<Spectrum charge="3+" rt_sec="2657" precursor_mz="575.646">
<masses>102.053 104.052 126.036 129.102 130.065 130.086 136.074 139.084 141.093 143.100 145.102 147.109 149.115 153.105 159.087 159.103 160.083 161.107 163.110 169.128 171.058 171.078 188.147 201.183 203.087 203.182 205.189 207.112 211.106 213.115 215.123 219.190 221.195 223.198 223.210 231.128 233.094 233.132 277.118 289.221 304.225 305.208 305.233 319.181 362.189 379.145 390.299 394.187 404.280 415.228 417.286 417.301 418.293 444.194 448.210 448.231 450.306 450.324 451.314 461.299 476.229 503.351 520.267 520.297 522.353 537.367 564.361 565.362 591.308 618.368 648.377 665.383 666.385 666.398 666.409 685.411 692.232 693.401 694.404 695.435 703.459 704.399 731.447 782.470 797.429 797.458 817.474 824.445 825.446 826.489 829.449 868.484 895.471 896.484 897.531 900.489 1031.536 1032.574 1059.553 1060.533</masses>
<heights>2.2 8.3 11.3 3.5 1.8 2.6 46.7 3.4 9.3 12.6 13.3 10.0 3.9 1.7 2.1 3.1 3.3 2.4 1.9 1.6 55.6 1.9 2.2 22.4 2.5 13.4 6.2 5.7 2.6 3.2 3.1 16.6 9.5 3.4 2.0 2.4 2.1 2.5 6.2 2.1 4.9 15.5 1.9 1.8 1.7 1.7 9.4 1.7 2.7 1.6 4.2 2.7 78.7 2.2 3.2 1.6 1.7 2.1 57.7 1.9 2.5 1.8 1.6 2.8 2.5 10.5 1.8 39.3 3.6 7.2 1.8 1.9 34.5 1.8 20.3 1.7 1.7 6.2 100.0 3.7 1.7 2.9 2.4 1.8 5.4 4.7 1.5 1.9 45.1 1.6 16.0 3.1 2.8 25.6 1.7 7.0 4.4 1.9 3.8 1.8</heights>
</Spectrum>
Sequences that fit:
1. [iTRAQ8plex]-ARC[Carbamidomethyl]HAMDQK[iTRAQ8plex] (0.60)
2. none of these (0.40)
Peak labels: 451.314 [y1+], 694.404 [y3+], 825.446 [y4+], 896.484 [y5+], 829.449 [b4+], 415.228 [b4++], 900.489 [b5+], 1031.536 [b6+], 104.052 [imm. M]

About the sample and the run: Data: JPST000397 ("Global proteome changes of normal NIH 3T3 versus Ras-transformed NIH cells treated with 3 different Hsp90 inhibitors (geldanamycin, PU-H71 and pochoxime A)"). Derived from Mus musculus. Sample conditions: material: cultured fibroblast cells; time: 24 h treatment; medium: DMEM with 10% fetal bovine serum; mixed in run: normal NIH-3T3 and Ras-transformed NIH-3T3 cells treated with vehicle (DMSO), geldanamycin, PU-H71 or pochoxime A. Protease for the digest: trypsin. Instrument used: TripleTOF 5600.